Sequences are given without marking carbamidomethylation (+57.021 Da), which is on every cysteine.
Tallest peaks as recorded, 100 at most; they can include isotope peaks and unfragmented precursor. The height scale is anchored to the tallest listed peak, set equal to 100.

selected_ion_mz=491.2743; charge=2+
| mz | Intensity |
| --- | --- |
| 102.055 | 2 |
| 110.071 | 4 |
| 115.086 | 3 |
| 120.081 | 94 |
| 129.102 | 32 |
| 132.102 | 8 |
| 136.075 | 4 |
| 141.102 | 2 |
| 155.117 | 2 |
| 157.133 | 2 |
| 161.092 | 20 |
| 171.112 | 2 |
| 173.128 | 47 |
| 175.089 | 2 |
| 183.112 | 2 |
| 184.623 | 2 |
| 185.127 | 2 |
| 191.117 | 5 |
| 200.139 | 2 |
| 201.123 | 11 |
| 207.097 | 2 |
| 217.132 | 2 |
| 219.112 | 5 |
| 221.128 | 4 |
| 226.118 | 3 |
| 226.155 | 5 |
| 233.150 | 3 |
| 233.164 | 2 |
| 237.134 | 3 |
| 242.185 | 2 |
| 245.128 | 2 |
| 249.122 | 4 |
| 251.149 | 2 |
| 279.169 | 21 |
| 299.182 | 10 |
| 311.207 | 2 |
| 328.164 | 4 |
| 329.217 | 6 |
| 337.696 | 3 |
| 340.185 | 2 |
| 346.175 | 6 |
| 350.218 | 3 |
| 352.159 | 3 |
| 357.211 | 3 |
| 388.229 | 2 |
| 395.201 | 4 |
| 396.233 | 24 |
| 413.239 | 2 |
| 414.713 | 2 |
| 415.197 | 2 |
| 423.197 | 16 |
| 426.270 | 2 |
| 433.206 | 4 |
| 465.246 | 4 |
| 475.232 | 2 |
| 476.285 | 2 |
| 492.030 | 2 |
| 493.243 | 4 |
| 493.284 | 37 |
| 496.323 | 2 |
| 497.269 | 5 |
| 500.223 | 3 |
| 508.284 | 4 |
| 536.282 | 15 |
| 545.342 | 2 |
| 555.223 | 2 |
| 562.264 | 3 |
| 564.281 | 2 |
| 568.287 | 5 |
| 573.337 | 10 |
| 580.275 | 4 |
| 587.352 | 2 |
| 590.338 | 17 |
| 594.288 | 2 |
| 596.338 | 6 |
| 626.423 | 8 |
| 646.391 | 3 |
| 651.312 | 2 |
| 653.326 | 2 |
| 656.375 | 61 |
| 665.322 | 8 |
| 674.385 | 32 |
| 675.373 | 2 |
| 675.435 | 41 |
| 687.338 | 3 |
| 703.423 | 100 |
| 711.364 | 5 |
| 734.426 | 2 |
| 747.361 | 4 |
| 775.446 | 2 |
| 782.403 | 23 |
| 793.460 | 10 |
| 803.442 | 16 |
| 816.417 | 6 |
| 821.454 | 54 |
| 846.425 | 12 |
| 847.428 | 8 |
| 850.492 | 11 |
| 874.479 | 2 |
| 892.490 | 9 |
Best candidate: KLSPFTFAA
Confidence in the match: very strong
Next best: none
Modified residues: none | Molecular formula: C48H72N10O12 | Calculated monoisotopic mass: 980.5331 Da | Backbone bonds with an ion: 7 of 8 | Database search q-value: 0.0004 | Protein match: V-type proton ATPase 116 kDa subunit a 3 (TCIRG1, Q13488) | Location: 819-827 | Precursor neutral mass: 980.534 Da | Residues the ladder does not order: K1-L2
Marked peaks:
120.081	immonium F
656.375	b_6-H2O
821.454	b_7
674.385	b_6
161.092	y_2
803.442	b_7-H2O
793.460	a_7
573.337	b_5
892.490	b_8
346.175	int. PFT
329.217	b_3
493.243	int. PFTF
433.206	int. SPFT
328.164	int. PFT-H2O
646.391	a_6
337.696	b_6²⁺
564.281	int. PFTFA
242.185	b_2
874.479	b_8-H2O
653.326	y_6
426.270	b_4
545.342	a_5
311.207	b_3-H2O

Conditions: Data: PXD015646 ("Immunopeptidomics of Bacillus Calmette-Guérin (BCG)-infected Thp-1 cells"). Sample conditions: organism: Homo sapiens infected with Mycobacterium bovis BCG; strain: THP-1; material: macrophage-like cells (PMA-differentiated); treatment: infection with BCG-GFP; extract: HLA class I-bound peptides (W6/32 immunoprecipitation); fraction: pooled odd HPLC fractions. Digestion enzyme: none used. Spectrometer: Orbitrap Fusion Lumos.